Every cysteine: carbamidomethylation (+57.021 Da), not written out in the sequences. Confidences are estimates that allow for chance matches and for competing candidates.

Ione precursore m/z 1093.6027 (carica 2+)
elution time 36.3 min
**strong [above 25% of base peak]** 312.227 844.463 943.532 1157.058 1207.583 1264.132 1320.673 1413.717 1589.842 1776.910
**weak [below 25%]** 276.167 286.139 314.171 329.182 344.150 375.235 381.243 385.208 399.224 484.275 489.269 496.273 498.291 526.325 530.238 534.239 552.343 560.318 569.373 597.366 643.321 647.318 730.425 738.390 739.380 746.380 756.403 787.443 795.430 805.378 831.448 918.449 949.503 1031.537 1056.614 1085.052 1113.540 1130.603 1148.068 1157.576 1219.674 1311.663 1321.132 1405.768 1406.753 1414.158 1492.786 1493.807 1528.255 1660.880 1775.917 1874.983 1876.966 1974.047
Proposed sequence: VIVVDAPSWYIVGGGIANVTR
Chance of being right: 99%
Modified residues: none; Molecular formula: C101H160N26O28; Calculated monoisotopic mass: 2185.1895 Da; Share of listed intensity explained: 56%
Interpreted peaks: 1589.84 is y15 | 844.46 is y9 | 943.53 is y10 | 312.23 is b3 | 1776.91 is y17 13C | 1219.67 is y12 | 1056.61 is y11 | 1775.92 is y17 | 787.44 is y8 | 1660.88 is y16 | 597.37 is b6 | 385.21 is int VVDA | 314.17 is int VVD | 1405.77 is y13 | 526.33 is b5 | 1874.98 is y18 | 795.43 is y15^2 | 276.17 is y2 | 286.14 is int VDA | 1492.79 is y14 | 560.32 is y5 | 1130.60 is b10 | 1974.05 is y19 | 949.50 is b9-H2O | 730.43 is y7 | 738.39 is y14-NH3^2 | 489.27 is y4 | 375.24 is y3 | 534.24 is int PSWY | 647.32 is int PSWYI

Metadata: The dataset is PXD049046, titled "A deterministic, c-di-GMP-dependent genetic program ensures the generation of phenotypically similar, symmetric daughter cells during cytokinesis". The sample analysed here came from Myxococcus xanthus. Experimental condition: material: cells; treatment: biotin 100 µM and cephalexin 35 µg/ml; time: 4 h; medium: 1% CTT liquid medium; extract: streptavidin enrichment of biotinylated proteins, on-bead tryptic digest. The protease here was trypsin. Spectra were acquired by HCD fragmentation; the instrument was Orbitrap Exploris 480.